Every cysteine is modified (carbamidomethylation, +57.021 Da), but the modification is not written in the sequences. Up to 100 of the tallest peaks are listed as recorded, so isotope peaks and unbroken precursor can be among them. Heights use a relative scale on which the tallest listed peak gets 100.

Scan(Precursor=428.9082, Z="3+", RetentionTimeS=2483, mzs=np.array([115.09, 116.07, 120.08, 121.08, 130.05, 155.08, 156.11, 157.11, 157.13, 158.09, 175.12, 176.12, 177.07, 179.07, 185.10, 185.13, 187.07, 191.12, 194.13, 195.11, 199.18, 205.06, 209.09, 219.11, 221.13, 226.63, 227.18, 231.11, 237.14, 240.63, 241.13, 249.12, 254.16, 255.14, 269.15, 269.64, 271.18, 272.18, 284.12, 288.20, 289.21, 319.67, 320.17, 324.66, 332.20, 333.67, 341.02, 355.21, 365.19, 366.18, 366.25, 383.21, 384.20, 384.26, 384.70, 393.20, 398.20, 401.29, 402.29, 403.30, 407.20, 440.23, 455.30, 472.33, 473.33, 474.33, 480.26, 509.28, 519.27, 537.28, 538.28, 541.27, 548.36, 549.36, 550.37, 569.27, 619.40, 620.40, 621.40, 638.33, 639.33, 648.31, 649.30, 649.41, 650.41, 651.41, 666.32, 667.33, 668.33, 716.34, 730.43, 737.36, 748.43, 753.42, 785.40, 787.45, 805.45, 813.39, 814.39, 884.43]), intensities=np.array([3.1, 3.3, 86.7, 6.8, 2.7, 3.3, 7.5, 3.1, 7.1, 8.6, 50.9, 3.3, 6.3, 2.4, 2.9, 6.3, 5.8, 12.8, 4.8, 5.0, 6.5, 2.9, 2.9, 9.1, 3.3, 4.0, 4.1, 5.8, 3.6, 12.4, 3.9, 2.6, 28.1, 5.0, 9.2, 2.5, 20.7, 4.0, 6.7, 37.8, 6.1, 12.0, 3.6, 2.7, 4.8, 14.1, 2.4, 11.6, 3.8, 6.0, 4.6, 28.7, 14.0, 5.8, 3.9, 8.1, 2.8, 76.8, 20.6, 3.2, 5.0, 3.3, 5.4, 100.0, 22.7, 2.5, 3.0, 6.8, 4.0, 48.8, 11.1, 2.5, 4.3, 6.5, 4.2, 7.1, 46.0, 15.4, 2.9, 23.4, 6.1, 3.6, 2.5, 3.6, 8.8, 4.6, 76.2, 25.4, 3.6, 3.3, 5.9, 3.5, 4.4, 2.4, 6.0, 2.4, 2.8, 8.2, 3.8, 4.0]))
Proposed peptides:
1) PREPGEFALLR [0.99]
Mods: none | Molecular formula: C58H93N17O16 | Bonds covered: 9 of 10 | Protein: Beta-1,4-glucuronyltransferase 1 (B4GAT1, O43505) | Position in protein: 170-180 | Protein's organism: Homo sapiens
Assignments:
175.12 y1
288.20 y2
401.29 y3
472.33 y4
619.40 y5
748.43 y6
805.45 y7
254.16 b2
383.21 b3
480.26 b4
240.63 b4(2+)
537.28 b5
269.15 b5(2+)
666.32 b6
333.67 b6(2+)
813.39 b7
407.20 b7(2+)
884.43 b8
157.11 y1-H2O
158.09 y1-NH3
271.18 y2-NH3
384.26 y3-NH3
455.30 y4-NH3
730.43 y6-H2O
787.45 y7-H2O
237.14 b2-NH3
365.19 b3-H2O
366.18 b3-NH3
519.27 b5-H2O
648.31 b6-H2O
649.30 b6-NH3
324.66 b6-H2O(2+)
398.20 b7-H2O(2+)
355.21 a3
509.28 a5
638.33 a6
785.40 a7
155.08 internal-PG
157.13 internal-AL-CO
185.13 internal-AL
187.07 internal-GE
191.12 internal-FA-CO
199.18 internal-LL-CO
219.11 internal-FA
227.18 internal-LL
284.12 internal-EPG
332.20 internal-FAL
440.23 internal-REPG
120.08 immonium F
121.08 immonium F M+1
176.12 y1 M+1
241.13 b4(2+) M+1
269.64 b5(2+) M+1
272.18 y2-NH3 M+1
289.21 y2 M+1
402.29 y3 M+1
403.30 y3 M+2
473.33 y4 M+1
474.33 y4 M+2
538.28 b5 M+1
620.40 y5 M+1
621.40 y5 M+2
639.33 a6 M+1
667.33 b6 M+1
668.33 b6 M+2
814.39 b7 M+1

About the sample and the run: Sample: Homo sapiens. Peptides were fragmented with HCD.